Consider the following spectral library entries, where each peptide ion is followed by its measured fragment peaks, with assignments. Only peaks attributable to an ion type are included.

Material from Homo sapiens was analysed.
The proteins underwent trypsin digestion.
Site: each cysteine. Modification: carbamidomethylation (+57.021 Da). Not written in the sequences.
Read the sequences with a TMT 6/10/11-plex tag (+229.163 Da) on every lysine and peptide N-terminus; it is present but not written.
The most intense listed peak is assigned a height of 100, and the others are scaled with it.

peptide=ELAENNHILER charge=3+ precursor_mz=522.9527
* 102.055   11 <imm E>
* 110.072   100 <imm H>
* 112.087   6 <imm R-NH3>
* 158.092   7 <y1-NH3>
* 175.119   50 <y1>
* 199.180   4 <internal-IL-CO>
* 215.139   5 <internal-LE-CO>
* 223.156   8 <internal-HI-CO>
* 227.175   4 <internal-IL>
* 230.170   17 <whole tag>
* 243.134   6 <internal-LE>
* 251.151   5 <internal-HI>
* 252.110   3 <internal-NH>
* 287.134   7 <y2-NH3>
* 304.162   9 <y2>
* 331.218   7 <a1>
* 334.198   6 <y5++>
* 359.213   29 <b1>
* 400.219   5 <y3-NH3>
* 417.246   47 <y3>
* 444.301   6 <a2>
* 472.296   32 <b2>
* 510.756   3 <b7-NH3++>
* 513.305   3 <y4-NH3>
* 515.341   5 <a3>
* 530.329   48 <y4>
* 543.334   32 <b3>
* 644.381   7 <a4>
* 667.388   11 <y5>
* 672.377   28 <b4>
* 758.424   5 <a5>
* 763.413   3 <y6-H2O>
* 764.403   2 <y6-NH3>
* 781.428   4 <y6>
* 786.419   21 <b5>
* 872.469   7 <a6>
* 882.454   2 <b6-H2O>
* 883.436   6 <b6-NH3>
* 895.472   3 <y7>
* 900.464   21 <b6>
* 1020.501   4 <b7-NH3>
* 1095.554   3 <y9>
Assignment confidence: high, 99%

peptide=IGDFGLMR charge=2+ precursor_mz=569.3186
* 120.080   18 <imm F>
* 175.119   92 <y1>
* 230.171   77 <whole tag>
* 343.252   28 <b1>
* 515.302   69 <b3>
* 623.335   100 <y5>
* 719.394   63 <b5>
Assignment confidence: fairly high, 95%

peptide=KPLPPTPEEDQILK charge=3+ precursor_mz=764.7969
* 199.107   9 <internal-PT>
* 227.102   15 <internal-PE>
* 230.170   100 <whole tag>
* 294.218   10 <b1++>
* 296.162   6 <internal-PPT>
* 376.275   61 <y1>
* 489.359   79 <y2>
* 546.863   10 <b6++>
* 587.430   61 <b1>
* 602.444   28 <y3>
* 713.474   9 <y4-NH3>
* 730.505   10 <y4>
* 769.571   40 <a3>
* 797.563   70 <b3>
Assignment confidence: high, 99%

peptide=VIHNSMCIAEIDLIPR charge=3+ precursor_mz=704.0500
* 110.071   65 <imm H>
* 133.043   13 <imm C(cam)>
* 175.118   13 <y1>
* 255.145   41 <y2-NH3>
* 272.172   51 <y2>
* 290.193   34 <b3++>
* 292.081   7 <internal-MC>
* 301.243   13 <a1>
* 329.239   28 <b1>
* 347.217   31 <b4++>
* 381.726   16 <b5-H2O++>
* 390.733   46 <b5++>
* 429.198   12 <internal-AEID>
* 442.322   100 <b2>
* 498.339   78 <y4>
* 536.264   9 <b7++>
* 551.381   8 <a3>
* 579.380   63 <b3>
* 613.366   15 <y5>
* 726.450   11 <y6>
* 780.461   9 <b5>
* 855.501   12 <y7>
* 911.497   9 <b6>
* 926.530   76 <y8>
* 1039.614   16 <y9>
* 1199.651   12 <y10>
Assignment confidence: high, 99%